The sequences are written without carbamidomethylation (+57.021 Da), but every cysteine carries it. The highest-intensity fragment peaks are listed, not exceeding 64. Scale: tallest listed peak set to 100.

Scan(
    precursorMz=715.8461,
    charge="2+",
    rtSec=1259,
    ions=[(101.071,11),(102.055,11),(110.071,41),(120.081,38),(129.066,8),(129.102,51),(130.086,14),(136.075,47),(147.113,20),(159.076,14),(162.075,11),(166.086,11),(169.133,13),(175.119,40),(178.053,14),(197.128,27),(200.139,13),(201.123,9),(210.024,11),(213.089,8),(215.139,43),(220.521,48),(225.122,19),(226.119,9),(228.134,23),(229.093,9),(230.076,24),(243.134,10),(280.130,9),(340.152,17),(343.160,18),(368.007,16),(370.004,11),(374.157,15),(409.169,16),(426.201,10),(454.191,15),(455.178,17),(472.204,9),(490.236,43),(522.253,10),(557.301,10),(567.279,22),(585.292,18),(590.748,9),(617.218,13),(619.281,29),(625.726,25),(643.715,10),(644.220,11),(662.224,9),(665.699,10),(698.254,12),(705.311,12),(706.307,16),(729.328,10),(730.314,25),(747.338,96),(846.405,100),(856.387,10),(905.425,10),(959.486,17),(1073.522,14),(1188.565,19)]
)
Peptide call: ELDNLVQEGNGSR [99%]
Modifications: none
Elemental formula: C57H95N19O24
Calculated mass: 1429.6797 Da
Mass error: -1.5 ppm
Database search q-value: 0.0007
Peak identities:
175.119	y1
490.236	y5
619.281	y6
747.338	y7
846.405	y8
959.486	y9
1073.522	y10
1188.565	y11
243.134	b2
472.204	b4
585.292	b5
729.328	y7-H2O
730.314	y7-NH3
225.122	b2-H2O
340.152	b3-H2O
454.191	b4-H2O
455.178	b4-NH3
567.279	b5-H2O
102.055	a1
215.139	a2
200.139	internal NL-CO
228.134	internal NL
229.093	internal GNG
230.076	internal DN
343.160	internal LDN
101.071	immonium Q

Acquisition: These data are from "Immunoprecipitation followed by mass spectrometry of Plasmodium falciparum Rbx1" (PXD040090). Organism(s): Plasmodium falciparum 3D7. Sample details: genotype: episomal PfRbx1-myc expression; treatment: Myc-Trap immunoprecipitation; extract: anti-Myc immunoprecipitate eluate. For digestion, trypsin was used. Measured on Q Exactive HF (HCD).